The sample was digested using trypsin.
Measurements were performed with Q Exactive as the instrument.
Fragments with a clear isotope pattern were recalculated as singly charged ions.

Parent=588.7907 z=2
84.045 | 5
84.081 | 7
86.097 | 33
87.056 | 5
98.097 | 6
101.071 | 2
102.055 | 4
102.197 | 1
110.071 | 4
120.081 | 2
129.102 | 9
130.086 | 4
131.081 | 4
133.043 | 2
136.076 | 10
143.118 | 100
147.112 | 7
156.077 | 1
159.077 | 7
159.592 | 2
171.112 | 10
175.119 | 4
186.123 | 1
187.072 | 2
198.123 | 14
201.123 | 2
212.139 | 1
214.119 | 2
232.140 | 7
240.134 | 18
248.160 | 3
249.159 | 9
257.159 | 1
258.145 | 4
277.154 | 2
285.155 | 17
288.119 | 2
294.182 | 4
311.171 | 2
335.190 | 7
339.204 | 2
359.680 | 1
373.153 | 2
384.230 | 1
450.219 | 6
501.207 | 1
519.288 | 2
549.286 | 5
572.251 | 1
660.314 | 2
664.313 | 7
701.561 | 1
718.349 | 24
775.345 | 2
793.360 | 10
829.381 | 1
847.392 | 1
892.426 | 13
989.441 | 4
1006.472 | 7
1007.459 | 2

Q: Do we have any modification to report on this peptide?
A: Yes. Mods: carbamidomethylation on the N-terminus.

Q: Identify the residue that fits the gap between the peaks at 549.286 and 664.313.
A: Between the peaks lies a gap of 115.027, matching aspartate (D), for which the residue mass is 115.027.

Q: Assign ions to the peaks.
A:
  147.112 y1 +K
  248.160 y2 +T
  335.190 y3 +S
  450.219 y4 +D
  549.286 y5 +V
  664.313 y6 +D
  793.360 y7 +E
  892.426 y8 +V
  1006.472 y9 +N
  171.112 b1 +[Carbamidomethyl]-L
  285.155 b2 +N
  129.102 y1-18
  130.086 y1-17
  775.345 y7-18
  989.441 y9-17
  143.118 a1
  257.159 a2
  186.123 int. NV-28
  214.119 int. NV
  84.045 imm E-18
  84.081 imm K-17
  86.097 imm L/I
  87.056 imm N
  102.055 imm E

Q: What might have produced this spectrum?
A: [Carbamidomethyl]-LNVEDVDSTK
Probability correct: 85%
Next best: something else 15%

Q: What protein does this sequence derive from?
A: Secretogranin-3 (SCG3, Q8WXD2), residues 103 to 112.